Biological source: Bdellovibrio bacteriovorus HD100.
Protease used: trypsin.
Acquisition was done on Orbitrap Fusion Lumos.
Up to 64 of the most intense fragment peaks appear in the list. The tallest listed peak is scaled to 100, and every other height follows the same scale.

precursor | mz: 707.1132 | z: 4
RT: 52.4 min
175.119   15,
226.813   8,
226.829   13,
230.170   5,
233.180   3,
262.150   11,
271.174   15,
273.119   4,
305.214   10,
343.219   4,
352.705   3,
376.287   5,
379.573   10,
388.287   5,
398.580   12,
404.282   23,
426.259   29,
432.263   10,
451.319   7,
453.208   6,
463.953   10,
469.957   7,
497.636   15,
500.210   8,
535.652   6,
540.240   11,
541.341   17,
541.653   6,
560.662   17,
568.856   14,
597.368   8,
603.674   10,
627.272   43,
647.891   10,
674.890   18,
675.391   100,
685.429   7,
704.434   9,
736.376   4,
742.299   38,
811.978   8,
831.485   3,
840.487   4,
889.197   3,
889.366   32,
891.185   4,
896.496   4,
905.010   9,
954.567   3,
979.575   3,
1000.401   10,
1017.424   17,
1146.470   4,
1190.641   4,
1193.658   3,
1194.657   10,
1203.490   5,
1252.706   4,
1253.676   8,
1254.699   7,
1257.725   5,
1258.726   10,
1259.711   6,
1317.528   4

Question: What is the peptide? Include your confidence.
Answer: {"[TMTpro]-VHYK[TMTpro]GTLTNGEQFDSSYDR": 0.99}

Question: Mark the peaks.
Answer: 175.119 -> y(1), 271.174 -> b(2)^2+, 273.119 -> y(2)-NH3, 305.214 -> tag ion, 352.705 -> b(3)^2+, 376.287 -> a(1), 379.573 -> b(4)^3+, 398.580 -> b(5)^3+, 404.282 -> b(1), 432.263 -> b(6)^3+, 453.208 -> y(3), 469.957 -> b(7)^3+, 500.210 -> y(8)-H2O^2+, 540.240 -> y(4), 541.341 -> b(2), 541.653 -> b(9)^3+, 560.662 -> b(10)^3+, 568.856 -> b(4)^2+, 597.368 -> b(5)^2+, 603.674 -> b(11)^3+, 627.272 -> y(5), 647.891 -> b(6)^2+, 704.434 -> b(7)^2+, 742.299 -> y(6), 811.978 -> b(9)^2+, 831.485 -> b(10)-H2O^2+, 840.487 -> b(10)^2+, 889.366 -> y(7), 896.496 -> b(11)-NH3^2+, 905.010 -> b(11)^2+, 1000.401 -> y(8)-NH3, 1017.424 -> y(8), 1146.470 -> y(9), 1203.490 -> y(10), 1317.528 -> y(11)

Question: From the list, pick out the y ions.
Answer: y1, y3, y4, y5, y6, y7, y8, y9, y10 and y11.